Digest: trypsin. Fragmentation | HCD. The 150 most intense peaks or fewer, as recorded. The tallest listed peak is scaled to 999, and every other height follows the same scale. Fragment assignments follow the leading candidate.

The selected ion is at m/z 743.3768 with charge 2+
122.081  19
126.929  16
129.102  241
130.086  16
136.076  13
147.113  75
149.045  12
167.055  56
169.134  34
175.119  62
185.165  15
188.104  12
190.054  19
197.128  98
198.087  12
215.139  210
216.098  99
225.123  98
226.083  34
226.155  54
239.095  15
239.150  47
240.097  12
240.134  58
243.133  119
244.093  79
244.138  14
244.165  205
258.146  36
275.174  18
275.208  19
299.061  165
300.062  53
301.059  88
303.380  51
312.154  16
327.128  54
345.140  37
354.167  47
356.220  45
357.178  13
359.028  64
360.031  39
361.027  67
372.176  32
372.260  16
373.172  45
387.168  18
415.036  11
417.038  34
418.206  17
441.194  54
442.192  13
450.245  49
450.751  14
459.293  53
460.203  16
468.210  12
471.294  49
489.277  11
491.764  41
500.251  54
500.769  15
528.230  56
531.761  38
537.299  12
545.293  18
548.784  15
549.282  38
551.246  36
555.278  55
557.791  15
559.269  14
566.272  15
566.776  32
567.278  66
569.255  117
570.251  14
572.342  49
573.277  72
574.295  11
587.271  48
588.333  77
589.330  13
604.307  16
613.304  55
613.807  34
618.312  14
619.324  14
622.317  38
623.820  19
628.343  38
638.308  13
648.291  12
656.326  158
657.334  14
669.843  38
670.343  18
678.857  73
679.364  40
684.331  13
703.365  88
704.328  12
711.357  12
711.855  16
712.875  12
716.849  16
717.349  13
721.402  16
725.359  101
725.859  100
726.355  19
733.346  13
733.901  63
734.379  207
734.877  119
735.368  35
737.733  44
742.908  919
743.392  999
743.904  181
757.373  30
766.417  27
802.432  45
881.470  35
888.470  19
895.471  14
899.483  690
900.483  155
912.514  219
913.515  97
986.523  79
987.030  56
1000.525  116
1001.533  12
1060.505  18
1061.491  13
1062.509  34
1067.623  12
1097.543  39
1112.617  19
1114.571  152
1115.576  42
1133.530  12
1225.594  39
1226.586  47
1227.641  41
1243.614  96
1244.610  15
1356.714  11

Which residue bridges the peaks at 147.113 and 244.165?
The gap comes to 97.052. The residue that fits is proline (P), residue mass 97.053.

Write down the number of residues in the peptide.
Residue count: 13.

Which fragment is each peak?
899.483 → y8
129.102 → y1-H2O
215.139 → a2
734.379 → p-H2O++
244.165 → y2
656.326 → a6
900.483 → y8 13C
1114.571 → y10
734.877 → p-H2O++ 13C
243.133 → b2
569.255 → b5-H2O
1000.525 → y9
216.098 → int. NT
197.128 → int. PV
225.123 → b2-H2O
1243.614 → y11
703.365 → y6
244.093 → int. EN
588.333 → y5
147.113 → y1
678.857 → y12++
528.230 → int. PVDES
613.304 → y11-H2O++
226.155 → y2-H2O
327.128 → int. ENT-H2O
459.293 → y4
450.245 → y8++
587.271 → b5
354.167 → b3-H2O
1226.586 → y11-NH3
802.432 → y7
1115.576 → y10 13C
491.764 → y9-H2O++
679.364 → y12++ 13C
1225.594 → y11-H2O
1097.543 → y10-NH3
549.282 → y10-NH3++
622.317 → y11++
669.843 → y12-H2O++
345.140 → int. ENT
881.470 → y8-H2O
169.134 → int. PV-CO
226.083 → int. EN-H2O
613.807 → y11-H2O++ 13C
372.176 → b3
670.343 → y12-H2O++ 13C
130.086 → y1-NH3
460.203 → int. DESK
312.154 → int. PVD
372.260 → y3
500.769 → y9++
1244.610 → y11 13C
548.784 → y10-H2O++
557.791 → y10++
450.751 → y8++ 13C
657.334 → a6 13C
244.138 → b2 13C
559.269 → a5
570.251 → b5-NH3
357.178 → int. LEN
442.192 → int. ENTP
684.331 → b6
1001.533 → y9 13C
198.087 → int. NT-H2O
468.210 → b4-H2O
188.104 → int. NT-CO
1356.714 → y12

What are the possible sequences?
1. ELENTPVDESKPK | 0.99

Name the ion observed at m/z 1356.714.
That's y12 at m/z 1356.714, in other words the last 12 residues (LENTPVDESKPK), charge 1+.

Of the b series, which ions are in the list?
b2, b3, b5 and b6.

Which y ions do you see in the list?
y1, y2, y3, y4, y5, y6, y7, y8, y9, y10, y11 and y12.

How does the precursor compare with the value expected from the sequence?
Against the calculated m/z of 743.3752, the error is +2.1 ppm.